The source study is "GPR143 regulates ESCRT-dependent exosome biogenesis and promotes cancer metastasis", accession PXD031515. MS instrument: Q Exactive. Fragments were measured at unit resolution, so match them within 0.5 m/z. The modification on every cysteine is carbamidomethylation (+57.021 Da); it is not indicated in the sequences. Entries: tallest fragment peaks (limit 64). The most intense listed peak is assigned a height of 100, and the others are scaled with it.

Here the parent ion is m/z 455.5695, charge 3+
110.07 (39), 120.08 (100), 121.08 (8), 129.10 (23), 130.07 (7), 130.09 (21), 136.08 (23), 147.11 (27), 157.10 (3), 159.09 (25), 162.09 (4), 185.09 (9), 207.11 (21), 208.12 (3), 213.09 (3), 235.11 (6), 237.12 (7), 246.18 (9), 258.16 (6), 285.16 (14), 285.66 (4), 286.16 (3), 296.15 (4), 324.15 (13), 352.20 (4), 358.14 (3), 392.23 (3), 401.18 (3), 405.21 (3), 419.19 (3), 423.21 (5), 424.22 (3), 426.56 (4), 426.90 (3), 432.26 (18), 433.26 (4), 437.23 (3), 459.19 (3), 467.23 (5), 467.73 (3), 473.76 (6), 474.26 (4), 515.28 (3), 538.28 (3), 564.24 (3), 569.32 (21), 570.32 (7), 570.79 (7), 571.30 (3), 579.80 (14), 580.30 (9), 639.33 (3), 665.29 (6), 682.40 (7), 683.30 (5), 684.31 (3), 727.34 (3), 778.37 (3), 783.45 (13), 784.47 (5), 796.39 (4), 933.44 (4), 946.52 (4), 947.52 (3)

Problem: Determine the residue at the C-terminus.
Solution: Lysine [K].

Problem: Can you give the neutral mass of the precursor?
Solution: That works out to 1363.687 Da: (m/z − 1.00728) × 3.

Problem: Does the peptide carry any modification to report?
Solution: Yes - phosphorylation on S7.

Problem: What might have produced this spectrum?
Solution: KQVVNLS[+79.9663]PANSK, 95%

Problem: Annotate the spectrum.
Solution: 120.08 b2-H2O^2+ | 147.11 y1 | 129.10 y1-H2O or b2^2+ | 569.32 b5 | 285.16 b5^2+ | 682.40 b6 | 570.32 b5 iso1 | 473.76 b8^2+ | 796.39 y7 | 946.52 b8 | 437.23 b4-H2O | 401.18 y4-H2O | 419.19 y4